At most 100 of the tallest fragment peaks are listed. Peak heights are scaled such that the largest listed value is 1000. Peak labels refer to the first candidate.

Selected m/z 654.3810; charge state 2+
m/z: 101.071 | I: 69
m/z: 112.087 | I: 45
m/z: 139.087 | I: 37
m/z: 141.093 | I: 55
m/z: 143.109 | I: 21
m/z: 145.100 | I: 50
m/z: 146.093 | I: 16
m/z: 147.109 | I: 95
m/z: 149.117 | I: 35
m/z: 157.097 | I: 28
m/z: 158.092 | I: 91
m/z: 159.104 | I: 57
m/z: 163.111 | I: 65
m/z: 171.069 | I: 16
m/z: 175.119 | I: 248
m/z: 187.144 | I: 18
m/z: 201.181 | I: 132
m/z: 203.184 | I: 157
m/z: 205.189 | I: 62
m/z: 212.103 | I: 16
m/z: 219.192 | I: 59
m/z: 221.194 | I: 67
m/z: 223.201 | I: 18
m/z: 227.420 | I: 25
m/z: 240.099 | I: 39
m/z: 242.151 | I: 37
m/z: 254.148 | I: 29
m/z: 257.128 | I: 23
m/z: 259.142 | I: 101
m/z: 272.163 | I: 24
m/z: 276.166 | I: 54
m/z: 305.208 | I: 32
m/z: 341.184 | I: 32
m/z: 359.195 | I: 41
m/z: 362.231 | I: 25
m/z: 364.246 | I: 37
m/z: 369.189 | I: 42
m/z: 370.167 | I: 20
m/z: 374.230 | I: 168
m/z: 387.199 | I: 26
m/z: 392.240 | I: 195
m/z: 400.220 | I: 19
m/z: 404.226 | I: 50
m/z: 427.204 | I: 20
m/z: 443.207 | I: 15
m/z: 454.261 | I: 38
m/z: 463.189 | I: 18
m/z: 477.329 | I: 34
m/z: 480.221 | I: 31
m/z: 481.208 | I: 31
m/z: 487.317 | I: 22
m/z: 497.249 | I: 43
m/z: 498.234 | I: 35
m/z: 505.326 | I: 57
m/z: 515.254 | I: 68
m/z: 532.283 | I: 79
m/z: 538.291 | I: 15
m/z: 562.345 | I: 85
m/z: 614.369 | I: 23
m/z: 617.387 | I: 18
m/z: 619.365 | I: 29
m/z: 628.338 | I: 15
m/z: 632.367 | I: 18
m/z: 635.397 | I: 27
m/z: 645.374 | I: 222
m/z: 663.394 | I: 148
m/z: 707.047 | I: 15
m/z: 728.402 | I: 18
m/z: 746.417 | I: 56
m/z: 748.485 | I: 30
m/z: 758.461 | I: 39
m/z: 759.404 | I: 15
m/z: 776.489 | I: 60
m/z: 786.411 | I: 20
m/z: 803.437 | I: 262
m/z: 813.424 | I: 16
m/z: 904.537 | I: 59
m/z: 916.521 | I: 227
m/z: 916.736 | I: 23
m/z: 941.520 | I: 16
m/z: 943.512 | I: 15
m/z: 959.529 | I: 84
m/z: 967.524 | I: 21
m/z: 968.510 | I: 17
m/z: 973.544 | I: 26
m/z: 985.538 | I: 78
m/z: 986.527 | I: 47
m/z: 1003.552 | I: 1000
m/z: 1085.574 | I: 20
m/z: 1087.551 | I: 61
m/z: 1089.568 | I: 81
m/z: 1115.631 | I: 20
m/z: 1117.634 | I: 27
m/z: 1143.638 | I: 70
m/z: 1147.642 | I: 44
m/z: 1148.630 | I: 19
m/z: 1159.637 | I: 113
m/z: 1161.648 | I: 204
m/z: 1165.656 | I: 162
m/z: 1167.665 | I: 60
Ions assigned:
101.071 → Imm-Q
112.087 → Imm-R-NH3
158.092 → y1-NH3
175.119 → y1
254.148 → LGT-H2O internal
259.142 → y2-NH3
272.163 → LGT internal
276.166 → y2
364.246 → a1
387.199 → y3-NH3
392.240 → b1
400.220 → GTIQ internal
404.226 → y3
477.329 → a2
487.317 → b2-H2O
505.326 → b2
515.254 → y4-NH3
532.283 → y4
562.345 → b3
628.338 → y5-NH3
645.374 → y5
663.394 → b4
728.402 → y6-H2O
746.417 → y6
748.485 → a5
758.461 → b5-H2O
776.489 → b5
786.411 → y7-NH3
803.437 → y7
904.537 → b6
916.521 → y8
1115.631 → b8-H2O
Proposed peptide: (itraq8)-SLGTIQQTR
Probability correct: 99%
Chemical formula: C48[13C]7H98N17[15N]O18
Backbone bonds with an ion: 8 of 8
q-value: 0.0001
From protein: HEAT repeat-containing protein 1 (HEATR1, A0A452FSC8)
Protein's organism: Capra hircus
Precursor neutral mass: 1306.747 Da
Stretches of unproven order: none

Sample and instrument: Sample species: Capra hircus. The digest was prepared with trypsin. Which instrument? Q Exactive HF.